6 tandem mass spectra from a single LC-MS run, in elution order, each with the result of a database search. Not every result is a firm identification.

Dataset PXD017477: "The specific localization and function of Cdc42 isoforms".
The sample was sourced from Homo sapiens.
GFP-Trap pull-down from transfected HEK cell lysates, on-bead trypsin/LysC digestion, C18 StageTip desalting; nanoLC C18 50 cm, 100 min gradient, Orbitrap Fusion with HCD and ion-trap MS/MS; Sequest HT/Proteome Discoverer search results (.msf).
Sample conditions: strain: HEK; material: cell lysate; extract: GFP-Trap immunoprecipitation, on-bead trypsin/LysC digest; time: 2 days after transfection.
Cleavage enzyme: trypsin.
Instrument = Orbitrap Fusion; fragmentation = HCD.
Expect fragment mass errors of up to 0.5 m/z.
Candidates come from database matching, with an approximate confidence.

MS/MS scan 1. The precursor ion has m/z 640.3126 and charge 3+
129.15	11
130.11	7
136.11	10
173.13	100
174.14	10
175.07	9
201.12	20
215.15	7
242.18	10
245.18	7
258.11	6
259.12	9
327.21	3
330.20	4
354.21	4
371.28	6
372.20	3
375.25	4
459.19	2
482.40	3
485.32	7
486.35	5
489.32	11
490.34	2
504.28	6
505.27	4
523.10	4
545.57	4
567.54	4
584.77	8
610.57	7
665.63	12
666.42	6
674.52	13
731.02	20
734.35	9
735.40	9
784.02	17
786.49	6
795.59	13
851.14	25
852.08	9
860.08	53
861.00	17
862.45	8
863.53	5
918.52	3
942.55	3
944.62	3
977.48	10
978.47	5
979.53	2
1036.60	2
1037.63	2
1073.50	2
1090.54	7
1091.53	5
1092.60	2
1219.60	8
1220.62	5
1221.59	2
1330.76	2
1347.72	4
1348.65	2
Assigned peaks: 375.25 y3; 504.28 y4; 734.35 y6; 862.45 y7; 977.48 y8; 489.32 y8²⁺; 1090.54 y9; 1219.60 y10; 1347.72 y11; 674.52 y11²⁺; 731.02 y12²⁺; 795.59 y13²⁺; 860.08 y14²⁺; 201.12 b2; 330.20 b3; 459.19 b4; 942.55 b8; 786.49 y13-H2O²⁺; 851.14 y14-H2O²⁺; 173.13 a2; 584.77 b10-NH3²⁺ or b10-H2O²⁺; 863.53 y7 13C; 978.47 y8 13C; 1091.53 y9 13C; 1220.62 y10 13C; 1348.65 y11 13C
Match: SIQ[+0.9840]EIQELDKDDESLR
How sure: firm, 99%
Modifications: deamidation on Q3
Source protein: Rho GDP-dissociation inhibitor 1 (ARHGDIA, P52565)
Residues: 34-49

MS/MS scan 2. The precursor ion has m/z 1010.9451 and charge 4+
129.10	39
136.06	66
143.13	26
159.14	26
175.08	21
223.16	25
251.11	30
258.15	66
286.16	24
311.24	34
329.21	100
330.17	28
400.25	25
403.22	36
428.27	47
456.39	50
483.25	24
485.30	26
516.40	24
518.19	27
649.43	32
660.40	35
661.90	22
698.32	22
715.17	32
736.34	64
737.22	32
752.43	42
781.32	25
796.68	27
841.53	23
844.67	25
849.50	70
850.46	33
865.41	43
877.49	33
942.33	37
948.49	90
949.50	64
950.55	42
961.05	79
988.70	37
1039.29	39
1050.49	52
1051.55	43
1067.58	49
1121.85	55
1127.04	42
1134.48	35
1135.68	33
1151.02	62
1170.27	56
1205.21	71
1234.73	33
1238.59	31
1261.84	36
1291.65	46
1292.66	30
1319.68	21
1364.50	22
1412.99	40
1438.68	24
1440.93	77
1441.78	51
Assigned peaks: 1170.27 y20²⁺; 1234.73 y21²⁺; 1440.93 y25²⁺; 961.05 y25³⁺; 1121.85 y29³⁺; 1205.21 y31³⁺; 1261.84 y33³⁺; 258.15 b3; 329.21 b4; 428.27 b5; 841.53 b8; 516.40 b10²⁺; 129.10 y1-H2O; 400.25 a5; 136.06 immonium Y
Match: SAVAVYSYSCEGPEEESEDDSHLEGRDPDIWHVGFK with an M+1 precursor
How sure: tentative, 40%

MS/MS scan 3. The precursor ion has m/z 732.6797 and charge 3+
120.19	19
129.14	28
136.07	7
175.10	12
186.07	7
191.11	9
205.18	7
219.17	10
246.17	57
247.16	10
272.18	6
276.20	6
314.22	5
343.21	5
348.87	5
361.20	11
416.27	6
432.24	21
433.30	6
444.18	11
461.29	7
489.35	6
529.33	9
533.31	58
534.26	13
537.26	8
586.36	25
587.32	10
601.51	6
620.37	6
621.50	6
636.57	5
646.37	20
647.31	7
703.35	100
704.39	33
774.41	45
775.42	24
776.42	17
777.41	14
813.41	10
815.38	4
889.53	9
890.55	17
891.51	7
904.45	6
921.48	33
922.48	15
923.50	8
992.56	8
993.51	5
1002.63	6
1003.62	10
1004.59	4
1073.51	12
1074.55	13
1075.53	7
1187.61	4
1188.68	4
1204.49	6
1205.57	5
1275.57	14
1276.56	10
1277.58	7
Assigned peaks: 175.10 y1; 246.17 y2; 361.20 y3; 432.24 y4; 533.31 y5; 646.37 y6; 703.35 y7; 774.41 y8; 921.48 y9; 461.29 y9²⁺; 992.56 y10; 416.27 b4; 1204.49 b11; 1275.57 b12; 343.21 y3-H2O; 904.45 y9-NH3; 1002.63 b20-H2O²⁺; 529.33 b5 or b10²⁺; 120.19 immonium F; 433.30 y4 13C; 534.26 y5 13C; 647.31 y6 13C; 704.39 y7 13C; 775.42 y8 13C; 922.48 y9 13C; 993.51 y10 13C; 1205.57 b11 13C; 1276.56 b12 13C
Match: KICALDD[-18.0106]NVCM[+15.9949]AFAGLTADAR
How sure: speculative, 20%
Alternatives: KICALD[-18.0106]DNVCM[+15.9949]AFAGLTADAR (speculative, 20%)

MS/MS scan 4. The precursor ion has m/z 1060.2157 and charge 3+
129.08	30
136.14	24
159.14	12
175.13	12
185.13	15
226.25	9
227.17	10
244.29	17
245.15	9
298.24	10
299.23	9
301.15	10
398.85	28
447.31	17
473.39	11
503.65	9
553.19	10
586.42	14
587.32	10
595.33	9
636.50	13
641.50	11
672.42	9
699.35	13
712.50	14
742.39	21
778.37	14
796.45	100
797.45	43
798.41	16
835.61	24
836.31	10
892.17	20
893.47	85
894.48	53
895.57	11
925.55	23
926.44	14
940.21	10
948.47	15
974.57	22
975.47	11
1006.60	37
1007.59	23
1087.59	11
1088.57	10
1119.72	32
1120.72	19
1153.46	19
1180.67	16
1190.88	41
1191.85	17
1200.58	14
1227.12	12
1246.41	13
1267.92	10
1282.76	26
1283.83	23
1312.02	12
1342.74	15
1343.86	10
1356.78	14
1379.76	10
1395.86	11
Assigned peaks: 175.13 y1; 159.14 y3²⁺; 796.45 y7; 398.85 y7²⁺; 893.47 y8; 447.31 y8²⁺; 1006.60 y9; 1119.72 y10; 1282.76 y11; 1395.86 y12; 712.50 b13²⁺; 835.61 b15²⁺; 892.17 b16²⁺; 948.47 b17²⁺; 595.33 b6-NH3 or b11²⁺; 797.45 y7 13C; 894.48 y8 13C; 1007.59 y9 13C; 1120.72 y10 13C
Match: GRGPLMVNSNYYAMDLLYILPTHIQAAR with an M+1 precursor
How sure: good, 85%
Modifications: none
Source protein: Carnitine O-palmitoyltransferase 1, liver isoform (CPT1A, P50416)
Residues: 244-271

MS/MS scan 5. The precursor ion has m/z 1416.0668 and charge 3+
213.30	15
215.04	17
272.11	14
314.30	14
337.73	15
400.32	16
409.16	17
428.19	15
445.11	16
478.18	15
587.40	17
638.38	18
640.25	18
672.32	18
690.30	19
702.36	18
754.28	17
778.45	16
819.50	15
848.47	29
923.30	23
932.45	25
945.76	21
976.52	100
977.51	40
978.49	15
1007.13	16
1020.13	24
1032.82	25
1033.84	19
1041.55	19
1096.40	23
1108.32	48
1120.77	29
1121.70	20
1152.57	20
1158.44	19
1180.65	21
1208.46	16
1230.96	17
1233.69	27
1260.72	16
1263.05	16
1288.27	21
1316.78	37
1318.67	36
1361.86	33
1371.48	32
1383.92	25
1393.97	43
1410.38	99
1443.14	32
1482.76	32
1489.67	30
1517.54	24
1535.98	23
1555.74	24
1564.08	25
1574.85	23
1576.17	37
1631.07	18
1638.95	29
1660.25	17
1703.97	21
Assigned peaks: 690.30 y6; 819.50 y7; 932.45 y8; 1120.77 y10; 1233.69 y11; 1361.86 y12; 1576.17 y14; 1703.97 y15; 945.76 y16²⁺; 1108.32 y19²⁺; 428.19 b4; 215.04 b4²⁺; 848.47 b7; 976.52 b8; 1316.78 b11; 1443.14 b25²⁺; 1482.76 b13-H2O; 1007.13 b18-H2O²⁺; 400.32 a4; 977.51 b8 13C; 1121.70 y10 13C
Match: RLASYWAQPQDALSQEVSPEVWKDVQLSTIELSITTR with an M+1 precursor
How sure: good, 85%
Alternatives: RLASYWAQPQDALSQ[+0.9840]EVSPEVWKDVQLSTIELSITTR (speculative, 5%)
Modifications: none
Source protein: Acylglycerol kinase, mitochondrial (AGK, Q53H12)
Residues: 282-318

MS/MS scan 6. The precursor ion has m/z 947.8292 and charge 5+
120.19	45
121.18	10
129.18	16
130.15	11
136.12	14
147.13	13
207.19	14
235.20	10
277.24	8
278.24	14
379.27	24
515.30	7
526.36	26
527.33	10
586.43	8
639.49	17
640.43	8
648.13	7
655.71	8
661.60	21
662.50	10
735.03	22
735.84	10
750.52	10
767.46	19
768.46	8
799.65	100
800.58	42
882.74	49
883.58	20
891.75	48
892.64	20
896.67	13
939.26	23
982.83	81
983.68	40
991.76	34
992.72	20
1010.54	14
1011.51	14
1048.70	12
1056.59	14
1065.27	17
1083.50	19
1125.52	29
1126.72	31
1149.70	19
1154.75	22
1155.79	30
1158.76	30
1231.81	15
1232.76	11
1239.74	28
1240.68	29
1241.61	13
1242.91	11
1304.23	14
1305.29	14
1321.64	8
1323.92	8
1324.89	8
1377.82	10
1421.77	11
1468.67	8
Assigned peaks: 147.13 y1; 278.24 y2; 379.27 y3; 526.36 y4; 639.49 y5; 767.46 y6; 896.67 y7; 1010.54 y8; 1125.52 y9; 1154.75 y19²⁺; 1239.74 y21²⁺; 1304.23 y22²⁺; 1377.82 y23²⁺; 235.20 b2; 1083.50 b9; 1321.64 b11; 661.60 b11²⁺; 1468.67 b12; 735.03 b12²⁺; 799.65 b13²⁺; 891.75 b15²⁺; 991.76 b17²⁺; 1065.27 b18²⁺; 882.74 b23³⁺; 1242.91 b32³⁺; 129.18 y1-H2O; 207.19 a2; 120.19 immonium F; 136.12 immonium Y; 527.33 y4 13C; 640.43 y5 13C; 768.46 y6 13C
Match: AYYRGDIMITHFEPSISFEGLCNEVRD[-18.0106]M[+15.9949]CSFDNEQLFTMK
How sure: speculative, 10%
Alternatives: AYYRGDIMITHFEPSISFEGLCNEVRDM[+15.9949]CS[-18.0106]FDNEQLFTMK (speculative, 10%); AYYRGDIMITHFEPSISFEGLCNE[-18.0106]VRDM[+15.9949]CSFDNEQLFTMK (speculative, 10%)